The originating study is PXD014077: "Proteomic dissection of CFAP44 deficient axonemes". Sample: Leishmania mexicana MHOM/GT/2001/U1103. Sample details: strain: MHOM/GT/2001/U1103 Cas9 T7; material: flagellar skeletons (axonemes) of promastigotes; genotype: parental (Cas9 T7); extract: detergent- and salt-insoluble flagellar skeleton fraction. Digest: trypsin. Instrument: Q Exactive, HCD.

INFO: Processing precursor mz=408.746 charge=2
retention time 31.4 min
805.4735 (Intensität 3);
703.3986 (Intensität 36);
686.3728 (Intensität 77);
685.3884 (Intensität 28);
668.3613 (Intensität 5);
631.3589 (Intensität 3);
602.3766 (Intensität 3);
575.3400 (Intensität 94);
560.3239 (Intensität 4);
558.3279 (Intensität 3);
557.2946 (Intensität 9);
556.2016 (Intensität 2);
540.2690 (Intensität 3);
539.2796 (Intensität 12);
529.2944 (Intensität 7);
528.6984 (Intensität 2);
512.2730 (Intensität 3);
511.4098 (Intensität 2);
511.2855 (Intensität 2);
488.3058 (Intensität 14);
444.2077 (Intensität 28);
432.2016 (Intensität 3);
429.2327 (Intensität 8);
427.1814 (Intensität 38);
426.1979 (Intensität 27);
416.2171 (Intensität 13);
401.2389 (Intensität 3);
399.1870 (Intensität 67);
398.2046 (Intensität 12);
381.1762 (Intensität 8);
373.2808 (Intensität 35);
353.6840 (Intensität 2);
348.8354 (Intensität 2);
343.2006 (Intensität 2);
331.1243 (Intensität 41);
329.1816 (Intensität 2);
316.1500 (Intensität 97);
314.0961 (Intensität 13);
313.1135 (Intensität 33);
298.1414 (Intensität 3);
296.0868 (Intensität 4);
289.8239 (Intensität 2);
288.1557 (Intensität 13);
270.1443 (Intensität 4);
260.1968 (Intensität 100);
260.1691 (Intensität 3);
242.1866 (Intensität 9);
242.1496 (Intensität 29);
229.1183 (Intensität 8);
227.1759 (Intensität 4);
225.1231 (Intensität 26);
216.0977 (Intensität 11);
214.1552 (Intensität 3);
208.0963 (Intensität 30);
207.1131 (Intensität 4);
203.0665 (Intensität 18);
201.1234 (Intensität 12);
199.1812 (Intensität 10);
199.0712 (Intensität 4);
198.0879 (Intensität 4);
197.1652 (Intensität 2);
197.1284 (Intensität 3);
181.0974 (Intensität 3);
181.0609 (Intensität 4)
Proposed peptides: {"LQSDILK": 0.99}
Modifications: none; Theoretical neutral mass: 815.4753 Da; Intensity explained: 79%; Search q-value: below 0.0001; Neutral mass: 815.477 Da; Residues the ladder does not order: L6-K7
Peak annotations: 198.0879: QS-18 internal, 199.1812: IL-28 internal, 201.1234: DI-28 internal, 203.0665: SD internal, 214.1552: a2, 216.0977: QS internal, 225.1231: b2-17, 227.1759: IL internal, 229.1183: DI internal, 242.1496: b2, 242.1866: y2-18, 260.1968: y2, 298.1414: SDI-18 internal, 313.1135: QSD-18 internal, 316.1500: SDI internal, 329.1816: b3, 331.1243: QSD internal, 343.2006: y6-18^2, 373.2808: y3, 416.2171: a4, 426.1979: b4-18, 427.1814: b4-17, 429.2327: SDIL internal, 444.2077: b4, 488.3058: y4, 529.2944: a5, 539.2796: b5-18, 540.2690: b5-17, 557.2946: b5, 575.3400: y5, 685.3884: y6-18, 686.3728: y6-17, 703.3986: y6